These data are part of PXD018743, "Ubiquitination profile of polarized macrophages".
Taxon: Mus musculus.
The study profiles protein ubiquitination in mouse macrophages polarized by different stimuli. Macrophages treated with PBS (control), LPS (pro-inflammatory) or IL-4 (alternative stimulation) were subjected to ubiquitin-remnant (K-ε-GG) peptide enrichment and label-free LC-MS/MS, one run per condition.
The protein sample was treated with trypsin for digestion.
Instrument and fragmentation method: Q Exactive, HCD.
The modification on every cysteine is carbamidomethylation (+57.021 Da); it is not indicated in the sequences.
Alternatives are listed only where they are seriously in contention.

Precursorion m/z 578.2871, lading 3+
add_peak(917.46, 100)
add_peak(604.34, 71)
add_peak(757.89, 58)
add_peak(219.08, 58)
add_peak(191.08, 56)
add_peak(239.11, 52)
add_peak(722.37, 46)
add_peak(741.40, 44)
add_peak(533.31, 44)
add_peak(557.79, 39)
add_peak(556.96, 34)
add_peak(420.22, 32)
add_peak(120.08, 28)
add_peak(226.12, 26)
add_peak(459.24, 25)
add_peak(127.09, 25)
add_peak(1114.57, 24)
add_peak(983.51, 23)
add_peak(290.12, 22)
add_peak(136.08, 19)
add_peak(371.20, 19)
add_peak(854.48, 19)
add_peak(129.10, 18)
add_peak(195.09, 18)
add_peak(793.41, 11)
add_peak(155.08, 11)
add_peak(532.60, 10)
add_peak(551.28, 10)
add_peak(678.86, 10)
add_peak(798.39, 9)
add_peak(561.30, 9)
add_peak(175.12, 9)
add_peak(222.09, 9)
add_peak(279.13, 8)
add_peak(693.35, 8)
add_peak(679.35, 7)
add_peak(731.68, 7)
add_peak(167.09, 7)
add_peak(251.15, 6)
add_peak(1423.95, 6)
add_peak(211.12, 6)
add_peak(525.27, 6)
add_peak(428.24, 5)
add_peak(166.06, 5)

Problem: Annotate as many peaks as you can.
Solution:
- b2-CH4SO, 155.08
- y1, 175.12
- a2, 191.08
- b2, 219.08
- b3-CH4SO, 226.12
- internal-LH, 251.15
- b3, 290.12
- y7²⁺, 371.20
- y4, 420.22
- y5, 533.31
- p-CH4SO³⁺, 556.96
- y10²⁺, 557.79
- y6, 604.34
- y11²⁺, 678.86
- y12²⁺, 722.37
- y7, 741.40
- y13²⁺, 757.89
- y14²⁺, 793.41
- y8, 854.48
- y10, 1114.57

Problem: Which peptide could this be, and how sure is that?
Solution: M[Oxidation]AASK[GG]MELHALSTGR
Reliability: 99%

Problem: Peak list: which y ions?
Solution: y1, y4, y5, y6, y7, y8, y10, y11, y12, y13 and y14.

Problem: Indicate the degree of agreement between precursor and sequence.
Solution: Compared with the calculated m/z (578.2872), the error amounts to -0.1 ppm.